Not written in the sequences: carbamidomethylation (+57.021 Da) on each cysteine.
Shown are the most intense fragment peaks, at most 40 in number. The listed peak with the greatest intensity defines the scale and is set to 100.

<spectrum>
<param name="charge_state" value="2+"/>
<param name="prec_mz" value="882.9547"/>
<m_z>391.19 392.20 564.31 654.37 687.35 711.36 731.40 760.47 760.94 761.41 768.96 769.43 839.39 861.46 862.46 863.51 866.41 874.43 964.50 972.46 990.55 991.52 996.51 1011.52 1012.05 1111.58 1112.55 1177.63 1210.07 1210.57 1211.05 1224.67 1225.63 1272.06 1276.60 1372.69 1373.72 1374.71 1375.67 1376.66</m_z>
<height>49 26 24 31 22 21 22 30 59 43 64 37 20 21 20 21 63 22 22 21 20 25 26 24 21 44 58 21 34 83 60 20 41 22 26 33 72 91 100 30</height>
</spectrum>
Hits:
* NDPTLLFTNAGMVPFK (strong, 90%)
Modified residues: none
Elemental formula: C81H125N19O23S
Calculated monoisotopic mass: 1763.8916 Da
Error: +1.8 ppm
Cleavages seen: 5 of 15
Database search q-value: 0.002
Labelled peaks:
mz,ion
391.19,y3+
654.37,b6+
731.40,y7-H2O+
863.51,y8+
964.50,y9+
1111.58,y10+
1224.67,y11+
1374.71,b13+

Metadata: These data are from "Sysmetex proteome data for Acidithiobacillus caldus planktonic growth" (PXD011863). Sample species: Acidithiobacillus caldus. Experimental condition: material: planktonic cells. Proteolytic enzyme: trypsin. Instrument used: LTQ Orbitrap Elite. The fragment scans are low resolution (about ±0.5 m/z).